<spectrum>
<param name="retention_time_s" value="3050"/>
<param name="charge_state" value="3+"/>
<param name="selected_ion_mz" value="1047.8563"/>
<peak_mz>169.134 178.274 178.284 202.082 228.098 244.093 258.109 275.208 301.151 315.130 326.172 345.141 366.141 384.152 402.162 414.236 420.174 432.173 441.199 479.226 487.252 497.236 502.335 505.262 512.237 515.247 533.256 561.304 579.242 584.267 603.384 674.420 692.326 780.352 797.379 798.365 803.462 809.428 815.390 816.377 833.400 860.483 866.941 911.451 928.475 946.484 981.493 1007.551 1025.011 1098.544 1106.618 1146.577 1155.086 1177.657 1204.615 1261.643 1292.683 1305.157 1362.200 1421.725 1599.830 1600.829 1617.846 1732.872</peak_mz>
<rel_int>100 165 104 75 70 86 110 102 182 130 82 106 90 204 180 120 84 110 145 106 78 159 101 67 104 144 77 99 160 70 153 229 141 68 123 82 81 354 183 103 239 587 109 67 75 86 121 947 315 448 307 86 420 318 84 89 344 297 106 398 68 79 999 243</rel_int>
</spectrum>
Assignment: SSTGSISNVLFSTQDPVEDAVFGEATNLKK
Est. probability: 99%
Modifications: none
Elemental formula: C136H217N35O50
Precursor mass error: -1.4 ppm
Bonds covered: 21 of 29
Taxon: Homo sapiens
Order taken from the database: S1-S5, T13-Q14, P16-V17, N27-L28
Peaks accounted for:
SN internal 202.082
QD internal 244.093
b(3)-H2O+ 258.109
y(2)+ 275.208
SNV internal 301.151
b(4)-H2O+ 315.130
PVE internal 326.172
TQD internal 345.141
b(5)-H2O+ 402.162
ISNV internal 414.236
b(5)+ 420.174
STQD internal 432.173
DPVE internal 441.199
y(4)+ 502.335
a(6)+ 505.262
PVEDA internal 512.237
b(6)-H2O+ 515.247
b(6)+ 533.256
y(5)+ 603.384
y(6)+ 674.420
y(7)+ 803.462
y(15)++ 809.428
b(9)-H2O+ 815.390
b(9)-NH3+ 816.377
b(9)+ 833.400
y(8)+ 860.483
y(16)++ 866.941
b(10)-H2O+ 928.475
b(10)+ 946.484
y(18)++ 981.493
y(9)+ 1007.551
y(19)++ 1025.011
y(20)++ 1098.544
y(10)+ 1106.618
y(21)-NH3++ 1146.577
y(21)++ 1155.086
y(11)+ 1177.657
y(22)++ 1204.615
y(23)++ 1261.643
y(12)+ 1292.683
y(24)++ 1305.157
y(13)+ 1421.725
y(15)-H2O+ 1599.830
y(15)-NH3+ 1600.829
y(15)+ 1617.846
y(16)+ 1732.872

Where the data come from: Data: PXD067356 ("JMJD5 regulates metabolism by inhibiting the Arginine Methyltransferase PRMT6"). Organisms in this study: Homo sapiens and Mus musculus. Sample details: genotype: JMJD5 catalytically dead mutant. Protease: trypsin. Fragmentation was carried out by HCD, with Orbitrap Fusion Lumos as the instrument.